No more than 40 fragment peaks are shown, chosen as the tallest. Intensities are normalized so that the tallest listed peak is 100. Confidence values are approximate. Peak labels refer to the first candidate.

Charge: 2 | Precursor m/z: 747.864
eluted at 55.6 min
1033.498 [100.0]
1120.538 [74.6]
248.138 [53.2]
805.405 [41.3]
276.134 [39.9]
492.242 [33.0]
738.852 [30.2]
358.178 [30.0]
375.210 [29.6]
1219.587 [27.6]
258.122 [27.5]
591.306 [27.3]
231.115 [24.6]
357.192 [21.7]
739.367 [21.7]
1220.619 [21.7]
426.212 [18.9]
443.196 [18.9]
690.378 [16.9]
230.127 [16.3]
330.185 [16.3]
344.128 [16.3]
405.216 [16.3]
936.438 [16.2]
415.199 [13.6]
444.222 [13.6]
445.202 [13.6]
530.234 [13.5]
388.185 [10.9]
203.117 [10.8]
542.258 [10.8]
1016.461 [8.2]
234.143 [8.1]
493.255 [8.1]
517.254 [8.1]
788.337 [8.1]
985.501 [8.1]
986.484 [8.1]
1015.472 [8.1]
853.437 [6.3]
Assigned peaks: 234.14 y2+ | 405.22 y4+ | 492.24 y5+ | 591.31 y6+ | 690.38 y7+ | 805.41 y8+ | 936.44 y9+ | 1033.50 y10+ | 517.25 y10++ | 1120.54 y11+ | 1219.59 y12+ | 276.13 b2+ | 388.19 y4-NH3+ | 1015.47 y10-H2O+ | 1016.46 y10-NH3+ | 258.12 b2-H2O+ | 357.19 b3-H2O+ | 358.18 b3-NH3+ | 444.22 b4-H2O+ | 445.20 b4-NH3+ | 542.26 b5-NH3+ | 788.34 b7-NH3+ | 986.48 b9-NH3+ | 248.14 a2+ | 738.85 precursor-H2O++ | 739.37 precursor-NH3++ | 344.13 int. PMD | 415.20 int. VSPM | 443.20 int. PMDV
Proposed sequence: QFVSPMDVVSGNSK
Posterior probability: 0.99
Calculated monoisotopic mass: 1493.7184 Da | Explained intensity: 81% | Bond coverage: 10 of 13 | Measured neutral mass: 1493.713 Da

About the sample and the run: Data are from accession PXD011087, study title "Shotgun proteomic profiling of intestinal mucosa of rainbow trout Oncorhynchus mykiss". Sample: Oncorhynchus mykiss. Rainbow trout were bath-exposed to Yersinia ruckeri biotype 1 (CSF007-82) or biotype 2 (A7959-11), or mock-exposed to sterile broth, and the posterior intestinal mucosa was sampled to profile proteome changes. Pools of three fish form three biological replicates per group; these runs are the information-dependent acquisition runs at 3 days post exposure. Recorded for this sample: material: posterior intestinal mucosa; treatment: Yersinia ruckeri biotype 2 (A7959-11) bath exposure; time: 3 days post exposure; extract: FASP tryptic digest. The digestion used trypsin. The mass spectrometer was TripleTOF 5600.